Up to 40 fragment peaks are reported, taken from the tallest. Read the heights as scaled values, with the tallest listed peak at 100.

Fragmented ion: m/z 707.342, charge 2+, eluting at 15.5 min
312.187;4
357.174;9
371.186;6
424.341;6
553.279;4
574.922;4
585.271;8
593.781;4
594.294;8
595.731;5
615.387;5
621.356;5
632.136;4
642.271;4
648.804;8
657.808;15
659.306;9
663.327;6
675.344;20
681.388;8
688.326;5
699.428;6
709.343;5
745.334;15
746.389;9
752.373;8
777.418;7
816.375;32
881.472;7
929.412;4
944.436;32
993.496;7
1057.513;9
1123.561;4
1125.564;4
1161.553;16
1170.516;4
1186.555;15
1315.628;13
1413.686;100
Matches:
1) VQELQASM[Oxidation]AQHR	firm
Elemental formula: C57H96N20O20S | Monoisotopic mass: 1412.6830 Da | Matched intensity: 62% | Protein match: Pleckstrin homology-like domain family B member 3 (PHLDB3, Q6NSJ2) | Observed mass: 1412.669 Da | Order taken from the database: S7-R12
Fragment assignments: 357.174 is b_3 | 585.271 is y_10-NH3++ | 593.781 is y_10++ | 648.804 is y_11-H2O++ | 657.808 is y_11++ | 675.344 is parent-CH4SO++ | 745.334 is y_6 | 752.373 is y_7-CH4SO | 816.375 is y_7 | 944.436 is y_8 | 1057.513 is y_9 | 1186.555 is y_10 | 1413.686 is parent

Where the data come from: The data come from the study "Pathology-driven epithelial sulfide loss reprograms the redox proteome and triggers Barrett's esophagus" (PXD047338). The specimen is from Homo sapiens. Sample details: material: esophageal biopsy. Cleaved with trypsin. The mass spectrometer was timsTOF Pro 2.